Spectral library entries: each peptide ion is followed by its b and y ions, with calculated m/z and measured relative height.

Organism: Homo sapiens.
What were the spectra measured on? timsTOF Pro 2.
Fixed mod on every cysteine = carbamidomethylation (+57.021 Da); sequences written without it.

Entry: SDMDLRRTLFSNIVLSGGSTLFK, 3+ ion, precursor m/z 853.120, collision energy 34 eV
294.181 (83)(y(2))  407.265 (71)(y(3))
709.388 (62)(y(7))  909.504 (52)(y(9))
924.985 (86)(b(16)^2)  953.496 (27)(b(17)^2)
982.007 (81)(b(18)^2)  1008.572 (39)(y(10))
1025.523 (100)(b(19)^2)  1088.552 (68)(b(9))
1132.589 (48)(b(21)^2)

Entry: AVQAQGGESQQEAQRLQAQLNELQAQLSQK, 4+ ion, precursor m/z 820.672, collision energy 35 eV
299.171 (76)(b(3))  362.203 (50)(y(3))
370.208 (43)(b(4))  401.725 (52)(y(7)^2)
458.267 (92)(y(8)^2)  475.287 (45)(y(4))
498.267 (38)(b(5))  555.289 (28)(b(6))
603.346 (59)(y(5))  674.383 (100)(y(6))
700.381 (76)(y(12)^2)  741.353 (35)(b(8))
799.928 (12)(y(14)^2)  802.442 (73)(y(7))
828.385 (21)(b(9))  841.416 (52)(b(16)^2)
856.471 (53)(y(15)^2)  905.446 (56)(b(17)^2)
915.526 (61)(y(8))  934.521 (82)(y(16)^2)
940.964 (53)(b(18)^2)  998.550 (32)(y(17)^2)
1004.993 (7)(b(19)^2)  1034.069 (34)(y(18)^2)
1044.568 (43)(y(9))  1061.535 (42)(b(20)^2)
1084.502 (29)(b(11))  1118.557 (27)(b(21)^2)
1158.611 (27)(y(10))  1162.620 (36)(y(20)^2)
1183.078 (25)(b(22)^2)  1213.544 (8)(b(12))
1226.649 (38)(y(21)^2)  1239.620 (27)(b(23)^2)
1271.695 (6)(y(11))  1363.197 (31)(y(24)^2)
1470.791 (37)(y(13))

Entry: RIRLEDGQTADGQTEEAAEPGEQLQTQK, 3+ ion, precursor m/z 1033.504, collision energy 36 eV
745.420 (71)(y(6))  783.447 (62)(b(6))
1028.537 (100)(y(9))  1035.988 (93)(b(19)^2)
1158.533 (88)(y(22)^2)  1228.617 (87)(y(11))

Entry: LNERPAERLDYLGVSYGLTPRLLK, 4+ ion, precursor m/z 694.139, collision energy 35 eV
373.281 (21)(y(3))  449.298 (44)(y(8)^2)
513.278 (29)(b(4))  529.382 (22)(y(4))
530.829 (41)(y(9)^2)  574.345 (43)(y(10)^2)
597.815 (42)(b(10)^2)  623.880 (23)(y(11)^2)
626.435 (100)(y(5))  652.390 (45)(y(12)^2)
679.347 (54)(b(11)^2)  727.482 (25)(y(6))
735.889 (26)(b(12)^2)  764.399 (58)(b(13)^2)
810.410 (24)(b(7))  813.934 (48)(b(14)^2)
840.567 (33)(y(7))  857.450 (90)(b(15)^2)
897.588 (54)(y(8))  904.519 (32)(y(16)^2)
938.981 (28)(b(16)^2)  967.492 (44)(b(17)^2)
1024.034 (3)(b(18)^2)  1060.651 (63)(y(9))
1074.558 (45)(b(19)^2)  1147.683 (6)(y(10))
1246.752 (31)(y(11))

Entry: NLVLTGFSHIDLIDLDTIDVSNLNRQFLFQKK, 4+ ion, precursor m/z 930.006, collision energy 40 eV
228.134 (71)(b(2))  327.203 (58)(b(3))
440.287 (54)(b(4))  541.334 (30)(b(5))
550.335 (56)(y(4))  599.317 (100)(b(11)^2)
655.859 (63)(b(12)^2)  663.419 (42)(y(5))
712.401 (52)(b(13)^2)  761.928 (70)(y(12)^2)
769.914 (50)(b(14)^2)  810.487 (59)(y(6))
826.456 (50)(b(15)^2)  868.976 (72)(y(14)^2)
925.518 (70)(y(15)^2)  934.494 (63)(b(17)^2)
969.515 (20)(b(9))  976.042 (70)(y(16)^2)
1033.555 (82)(y(17)^2)  1090.097 (56)(y(18)^2)
1147.611 (64)(y(19)^2)  1197.626 (23)(b(11))
1204.153 (58)(y(20)^2)  1318.208 (24)(y(22)^2)
1522.849 (31)(y(12))

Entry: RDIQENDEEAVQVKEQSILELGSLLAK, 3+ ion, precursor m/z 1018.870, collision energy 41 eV
385.219 (67)(b(3))  513.278 (82)(b(4))
588.372 (61)(y(6))  650.294 (29)(b(11)^2)
701.456 (38)(y(7))  714.323 (78)(b(12)^2)
827.905 (100)(b(14)^2)  830.498 (19)(y(8))
871.390 (76)(b(7))  943.582 (8)(y(9))
1056.514 (76)(b(18)^2)  1143.698 (38)(y(11))
1177.577 (60)(b(20)^2)  1200.513 (52)(b(10))
1362.688 (78)(b(24)^2)